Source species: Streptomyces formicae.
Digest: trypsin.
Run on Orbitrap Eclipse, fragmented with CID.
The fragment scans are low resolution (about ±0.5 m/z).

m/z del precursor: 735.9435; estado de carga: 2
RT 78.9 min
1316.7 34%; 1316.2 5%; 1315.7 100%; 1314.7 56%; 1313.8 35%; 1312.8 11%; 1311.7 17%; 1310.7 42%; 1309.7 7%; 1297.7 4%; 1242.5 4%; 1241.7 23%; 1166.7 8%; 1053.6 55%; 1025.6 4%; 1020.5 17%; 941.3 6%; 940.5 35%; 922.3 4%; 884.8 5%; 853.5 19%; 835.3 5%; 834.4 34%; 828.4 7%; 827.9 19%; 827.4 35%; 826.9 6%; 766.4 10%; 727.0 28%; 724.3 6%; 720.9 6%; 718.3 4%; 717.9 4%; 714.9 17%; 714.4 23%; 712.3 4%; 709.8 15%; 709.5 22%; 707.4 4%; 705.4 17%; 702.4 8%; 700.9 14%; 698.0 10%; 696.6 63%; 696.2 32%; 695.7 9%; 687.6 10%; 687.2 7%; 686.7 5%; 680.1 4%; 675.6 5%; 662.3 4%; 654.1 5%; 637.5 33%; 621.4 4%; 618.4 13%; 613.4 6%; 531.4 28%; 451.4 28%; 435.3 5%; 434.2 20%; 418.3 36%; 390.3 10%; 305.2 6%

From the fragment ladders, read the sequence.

Precursor (2+) at m/z 735.9435: neutral mass 1469.872 Da.

With water plus a proton (19.018) as the starting point, the y ladder from the C-terminus reads:
y1 451.4: +432.4 = K(+304.21)
y2 637.5: +186.1 = W
y3 766.4: +128.9 = E
y4 853.5: +87.1 = S
y5 940.5: +87.0 = S
y6 1053.6: +113.1 = L/I
Delta (MH+ - last y): 417.3 = L/I with the terminal +304.21

b series, reading in from the N-terminus, initial value a proton (1.007):
b1 418.3: +417.3 = L/I with the terminal +304.21
b2 531.4: +113.1 = L/I
b3 618.4: +87.0 = S
b4 705.4: +87.0 = S
b5 834.4: +129.0 = E
b6 1020.5: +186.1 = W
Interval from the last b ion to the full peptide (MH+ less H2O): 432.4 = K(+304.21)

With a calculated mass of 1469.874 Da, (+304.21)-LLSSEWK(+304.21) is the matched peptide. The steps do not tell L from I, so the letters chosen there are not shown by the ladders.

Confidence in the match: very strong
Fragment assignments: y6 at 1053.6; b1 at 418.3; y5 at 940.5; b5 at 834.4; y2 at 637.5; y1 at 451.4; precursor-H2O^2 at 727.0; b2 at 531.4; y1-NH3 at 434.2; y4 at 853.5; b4 at 705.4; b6 at 1020.5; b3 at 618.4; a1 at 390.3; y3 at 766.4; y5 13C at 941.3; b5 13C at 835.3; y1-NH3 13C at 435.3